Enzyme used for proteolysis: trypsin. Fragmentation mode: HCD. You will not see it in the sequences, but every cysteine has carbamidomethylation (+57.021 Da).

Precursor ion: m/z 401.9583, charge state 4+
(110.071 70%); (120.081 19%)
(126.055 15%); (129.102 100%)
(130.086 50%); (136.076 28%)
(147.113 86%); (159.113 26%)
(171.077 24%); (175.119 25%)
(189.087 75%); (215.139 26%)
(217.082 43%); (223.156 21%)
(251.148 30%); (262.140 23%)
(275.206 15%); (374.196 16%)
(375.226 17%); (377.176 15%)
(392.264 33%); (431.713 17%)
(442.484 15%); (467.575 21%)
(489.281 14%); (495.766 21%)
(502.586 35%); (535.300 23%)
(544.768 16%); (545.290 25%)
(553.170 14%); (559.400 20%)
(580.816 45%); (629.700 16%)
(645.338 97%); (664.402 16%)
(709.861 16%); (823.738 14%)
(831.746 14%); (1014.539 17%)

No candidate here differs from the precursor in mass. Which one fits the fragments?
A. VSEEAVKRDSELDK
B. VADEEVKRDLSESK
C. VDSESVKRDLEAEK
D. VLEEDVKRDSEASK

VSEEAVKRDSELDK, choice A. The number of matched b and y ions is 9 for A, 2 for B, 2 for C and 2 for D.

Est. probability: 0.99
Assigned peaks:
ion	m/z
y1	147.113
y2	262.140
y3	375.226
y7++	431.713
y8++	495.766
y10++	580.816
y11++	645.338
y12++	709.861
y13+++	502.586
y1-H2O	129.102
y1-NH3	130.086
a2	159.113